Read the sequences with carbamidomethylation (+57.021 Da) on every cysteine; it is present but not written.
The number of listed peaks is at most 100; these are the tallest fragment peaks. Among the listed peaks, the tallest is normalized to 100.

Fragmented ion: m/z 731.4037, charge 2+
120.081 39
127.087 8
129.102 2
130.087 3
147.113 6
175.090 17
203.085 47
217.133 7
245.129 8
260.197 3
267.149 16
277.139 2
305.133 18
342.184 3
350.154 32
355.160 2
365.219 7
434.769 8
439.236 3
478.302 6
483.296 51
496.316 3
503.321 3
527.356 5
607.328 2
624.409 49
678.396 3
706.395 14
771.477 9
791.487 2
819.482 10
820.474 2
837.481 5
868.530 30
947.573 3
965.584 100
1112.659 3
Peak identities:
147.113  y1
260.197  y2
527.356  y5
624.409  y6
771.477  y7
868.530  y8
434.769  y8(2+)
965.584  y9
483.296  y9(2+)
1112.659  y10
203.085  b2
350.154  b3
129.102  y1-H2O
130.087  y1-NH3
175.090  a2
217.133  FP-CO internal
245.129  FP internal
342.184  FPP internal
365.219  PPAV internal
439.236  PPFP internal
478.302  PPAVL internal
607.328  PPFPPA internal
120.081  imm(F)
Call: AMFFPPFPPAVLK [0.99]
Formula: C75H108N14O14S
Intensity explained: 83%
Bonds covered: 9 of 12
Protein's organism: Brucella abortus
Precursor neutral mass: 1460.793 Da
Stretches of unproven order: A1-M2, P9-V11

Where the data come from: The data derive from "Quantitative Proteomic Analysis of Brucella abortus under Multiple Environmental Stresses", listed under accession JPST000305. The biological source of the sample is Brucella abortus. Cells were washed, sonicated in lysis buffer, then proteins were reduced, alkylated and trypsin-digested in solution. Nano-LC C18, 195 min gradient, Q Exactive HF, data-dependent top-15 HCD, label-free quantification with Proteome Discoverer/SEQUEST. Conditions of this sample: strain: 104-M; material: cells. Proteolysis: trypsin.